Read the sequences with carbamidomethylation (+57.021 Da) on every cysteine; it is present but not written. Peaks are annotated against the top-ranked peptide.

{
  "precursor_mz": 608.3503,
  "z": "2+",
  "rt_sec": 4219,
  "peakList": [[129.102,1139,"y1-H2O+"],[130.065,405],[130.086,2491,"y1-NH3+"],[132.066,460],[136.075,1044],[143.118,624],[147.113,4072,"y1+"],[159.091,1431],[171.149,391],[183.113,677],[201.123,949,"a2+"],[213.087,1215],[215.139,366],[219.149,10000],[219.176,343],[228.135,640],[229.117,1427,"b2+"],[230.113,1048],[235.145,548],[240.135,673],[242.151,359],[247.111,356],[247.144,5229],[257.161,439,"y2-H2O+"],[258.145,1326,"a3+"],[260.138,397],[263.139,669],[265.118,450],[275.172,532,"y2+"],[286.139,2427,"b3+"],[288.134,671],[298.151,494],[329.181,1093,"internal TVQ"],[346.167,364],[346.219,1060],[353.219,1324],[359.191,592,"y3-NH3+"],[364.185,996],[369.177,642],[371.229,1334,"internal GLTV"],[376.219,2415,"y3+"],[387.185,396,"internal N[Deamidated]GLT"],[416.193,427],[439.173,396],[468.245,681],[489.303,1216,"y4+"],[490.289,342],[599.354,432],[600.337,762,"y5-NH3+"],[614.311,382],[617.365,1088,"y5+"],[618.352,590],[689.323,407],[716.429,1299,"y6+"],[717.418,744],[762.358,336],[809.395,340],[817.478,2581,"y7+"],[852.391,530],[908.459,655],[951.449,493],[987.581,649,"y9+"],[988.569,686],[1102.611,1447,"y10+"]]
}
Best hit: LN[Deamidated]GLTVQITQK
Posterior probability: 99%
Could also be: none close
Modified residues: deamidation on N2
Elemental formula: C53H94N14O18
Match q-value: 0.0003
Protein match: Large ribosomal subunit protein bL9 (rplI, Q1LLX1)
Precursor neutral mass: 1214.686 Da

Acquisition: The sample material stems from Cupriavidus metallidurans CH34. Recorded for this sample: medium: Tris-buffered mineral salt medium with sodium gluconate. Protease used: trypsin. Instrument: Orbitrap Exploris 480; fragmentation: HCD.